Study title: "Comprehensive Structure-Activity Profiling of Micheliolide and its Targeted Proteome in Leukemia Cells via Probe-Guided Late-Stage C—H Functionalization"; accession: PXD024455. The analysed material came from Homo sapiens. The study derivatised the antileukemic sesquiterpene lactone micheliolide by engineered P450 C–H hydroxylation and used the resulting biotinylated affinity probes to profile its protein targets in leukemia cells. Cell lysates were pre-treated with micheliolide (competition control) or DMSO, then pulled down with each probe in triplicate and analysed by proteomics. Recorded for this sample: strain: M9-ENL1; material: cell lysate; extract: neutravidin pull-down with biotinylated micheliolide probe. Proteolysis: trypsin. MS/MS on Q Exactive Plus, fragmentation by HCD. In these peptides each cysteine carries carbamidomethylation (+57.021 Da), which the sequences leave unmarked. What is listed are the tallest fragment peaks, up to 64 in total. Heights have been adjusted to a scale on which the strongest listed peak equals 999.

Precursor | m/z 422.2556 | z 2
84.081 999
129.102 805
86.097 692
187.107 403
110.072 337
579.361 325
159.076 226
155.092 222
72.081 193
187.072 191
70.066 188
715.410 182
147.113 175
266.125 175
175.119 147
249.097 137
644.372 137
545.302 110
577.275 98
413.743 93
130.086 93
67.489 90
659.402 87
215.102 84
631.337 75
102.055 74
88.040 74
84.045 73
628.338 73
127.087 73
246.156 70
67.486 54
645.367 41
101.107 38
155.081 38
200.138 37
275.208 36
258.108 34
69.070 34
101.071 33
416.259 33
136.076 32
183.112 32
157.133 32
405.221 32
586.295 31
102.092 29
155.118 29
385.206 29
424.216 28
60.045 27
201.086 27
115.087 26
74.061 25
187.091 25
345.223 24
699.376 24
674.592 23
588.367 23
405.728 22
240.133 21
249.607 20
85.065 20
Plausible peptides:
#1 KAVEQIR, probability 0.70
#2 KAVEAGLR, probability 0.10
Observed mass: 842.497 Da
Identified fragments (first sequence):
ion	m/z
imm. V	72.081
imm. E-H2O	84.045
imm. K-NH3	84.081
imm. L/I	86.097
imm. Q	101.071
a1	101.107
imm. E	102.055
y1	175.119
b2-NH3	183.112
b2	200.138
p-NH3^2+	413.743
y3	416.259
y4	545.302
y5	644.372
y6	715.410